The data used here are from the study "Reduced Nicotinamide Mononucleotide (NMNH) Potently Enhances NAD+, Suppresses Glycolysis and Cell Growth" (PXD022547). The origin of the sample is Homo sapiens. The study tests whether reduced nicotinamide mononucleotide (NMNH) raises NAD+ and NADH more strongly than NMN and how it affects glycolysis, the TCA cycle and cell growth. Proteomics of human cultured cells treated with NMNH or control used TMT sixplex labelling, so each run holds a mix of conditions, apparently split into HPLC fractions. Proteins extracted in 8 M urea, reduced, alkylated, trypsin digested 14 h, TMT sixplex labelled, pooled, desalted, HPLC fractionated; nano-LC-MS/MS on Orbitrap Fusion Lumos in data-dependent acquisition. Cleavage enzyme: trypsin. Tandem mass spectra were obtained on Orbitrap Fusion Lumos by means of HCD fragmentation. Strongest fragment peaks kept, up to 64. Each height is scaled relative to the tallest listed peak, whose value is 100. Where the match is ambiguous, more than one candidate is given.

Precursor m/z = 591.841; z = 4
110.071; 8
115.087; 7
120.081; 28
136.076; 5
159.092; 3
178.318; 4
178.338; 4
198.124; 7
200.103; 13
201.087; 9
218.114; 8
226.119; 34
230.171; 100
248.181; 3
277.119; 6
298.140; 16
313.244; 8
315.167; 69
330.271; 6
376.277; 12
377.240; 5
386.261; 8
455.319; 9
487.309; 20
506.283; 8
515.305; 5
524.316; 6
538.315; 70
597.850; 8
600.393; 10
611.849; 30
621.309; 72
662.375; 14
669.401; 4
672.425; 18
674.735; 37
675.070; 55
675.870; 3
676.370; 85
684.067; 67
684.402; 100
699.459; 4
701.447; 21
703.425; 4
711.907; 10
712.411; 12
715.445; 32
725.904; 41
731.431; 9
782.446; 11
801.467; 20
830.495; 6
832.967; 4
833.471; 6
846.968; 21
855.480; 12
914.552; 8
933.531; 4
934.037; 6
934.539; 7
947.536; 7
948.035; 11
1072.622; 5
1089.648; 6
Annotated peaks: y2 +QA at 218.114 | y3 +P at 315.167 | y4 +K(tmt) at 672.425 | y5 +E at 801.467 | y6 +I at 914.552 | b1 +(tmt)-F at 377.240 | b2 +E at 506.283 | b3 +D at 621.309 | b5 2+ +PK(tmt) at 538.315 | b6 2+ +F at 611.849 | b7 2+ +E at 676.370 | b8 2+ +V at 725.904 | b9 2+ +I at 782.446 | b10 2+ +E at 846.968 | b11 3+ +K(tmt) at 684.067 | y2-H2O at 200.103 | y2-NH3 at 201.087 | y3-NH3 at 298.140 | int(PQ-CO) at 198.124 | int(PQ) at 226.119 | int(FE) at 277.119 | int(PK(tmt)) at 455.319 | int(EK(tmt)) at 487.309 | int(IEK(tmt)) at 600.393 | int(VIEK(tmt)) at 699.459 | int(PK(tmt)FE) at 731.431 | int(PK(tmt)FEV) at 830.495 | imm(F) at 120.081 | whole tag at 230.171 | b11 3+ 13C at 684.402
Call: (tmt)-FEDPK(tmt)FEVIEK(tmt)PQA, very strong
Modifications: a TMT 6/10/11-plex tag on the N-terminus, a TMT 6/10/11-plex tag on K5 and a TMT 6/10/11-plex tag on K11
Elemental formula: C102[13C]12H177N20[15N]3O30
Theoretical neutral mass: 2363.3345 Da
Share of listed intensity explained: 72%
Cleavages seen: 11 of 13
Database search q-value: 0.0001
Species: Homo sapiens
Observed mass: 2363.335 Da
Residues whose order the peaks leave open: P4-K5, Q13-A14